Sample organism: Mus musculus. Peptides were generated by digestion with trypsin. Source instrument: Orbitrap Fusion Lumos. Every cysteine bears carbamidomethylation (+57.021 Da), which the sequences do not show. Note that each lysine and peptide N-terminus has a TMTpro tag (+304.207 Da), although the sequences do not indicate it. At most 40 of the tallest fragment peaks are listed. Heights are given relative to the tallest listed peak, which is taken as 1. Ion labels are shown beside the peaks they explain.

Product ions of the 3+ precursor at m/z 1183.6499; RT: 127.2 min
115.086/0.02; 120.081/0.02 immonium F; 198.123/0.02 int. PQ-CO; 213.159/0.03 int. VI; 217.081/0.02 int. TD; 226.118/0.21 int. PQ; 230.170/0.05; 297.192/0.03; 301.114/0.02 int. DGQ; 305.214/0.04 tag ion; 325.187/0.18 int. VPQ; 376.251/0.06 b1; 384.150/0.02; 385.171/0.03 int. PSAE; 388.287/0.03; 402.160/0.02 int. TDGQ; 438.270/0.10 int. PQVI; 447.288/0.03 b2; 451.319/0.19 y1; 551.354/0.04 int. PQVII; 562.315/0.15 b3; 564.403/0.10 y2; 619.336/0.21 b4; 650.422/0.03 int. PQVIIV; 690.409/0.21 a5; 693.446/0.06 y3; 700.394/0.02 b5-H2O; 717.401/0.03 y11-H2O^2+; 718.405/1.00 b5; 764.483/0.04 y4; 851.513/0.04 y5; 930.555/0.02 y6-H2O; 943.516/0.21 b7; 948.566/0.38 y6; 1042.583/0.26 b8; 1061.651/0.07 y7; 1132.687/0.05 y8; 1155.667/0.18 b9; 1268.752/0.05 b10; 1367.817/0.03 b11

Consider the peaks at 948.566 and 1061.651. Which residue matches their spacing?
The step is 113.085; leucine or isoleucine (L/I) has residue mass 113.084 and matches it.

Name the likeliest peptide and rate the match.
AADGVPQVIIVLTDGQSEDGFALPSAELK 0.99

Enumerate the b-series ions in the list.
b1, b2, b3, b4, b5, b7, b8, b9, b10 and b11.